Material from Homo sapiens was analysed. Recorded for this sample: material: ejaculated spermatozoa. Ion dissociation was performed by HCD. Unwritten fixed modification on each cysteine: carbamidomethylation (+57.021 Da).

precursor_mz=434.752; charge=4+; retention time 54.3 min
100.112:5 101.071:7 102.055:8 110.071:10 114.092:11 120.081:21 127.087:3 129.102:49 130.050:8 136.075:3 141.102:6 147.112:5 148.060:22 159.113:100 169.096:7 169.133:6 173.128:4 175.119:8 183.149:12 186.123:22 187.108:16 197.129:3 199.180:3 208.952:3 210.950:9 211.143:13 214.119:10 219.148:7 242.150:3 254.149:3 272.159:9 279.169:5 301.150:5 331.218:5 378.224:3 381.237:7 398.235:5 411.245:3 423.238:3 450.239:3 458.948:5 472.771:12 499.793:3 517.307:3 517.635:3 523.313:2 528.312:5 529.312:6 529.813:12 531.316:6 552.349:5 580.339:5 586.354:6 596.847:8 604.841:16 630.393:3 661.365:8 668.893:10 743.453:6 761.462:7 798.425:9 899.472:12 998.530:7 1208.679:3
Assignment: SVNVKPLVTHRFPLE, secure, 99%
Modified residues: none; Formula: C80H130N22O21; Calculated monoisotopic mass: 1734.9781 Da; Matched intensity: 56%; Bonds covered: 9 of 14; Source protein: Sorbitol dehydrogenase (SORD, Q00796)
Annotated peaks:
148.060,y1
661.365,y5
798.425,y6
899.472,y7
450.239,y7++
1208.679,y10
604.841,y10++
668.893,y11++
187.108,b2
301.150,b3
528.312,b5
411.245,b11+++
130.050,y1-H2O
169.096,b2-H2O
529.312,b10-H2O++
159.113,a2
183.149,int. PL-CO
186.123,int. VN-CO
211.143,int. PL
214.119,int. VN
102.055,Imm-E
110.071,Imm-H
120.081,Imm-F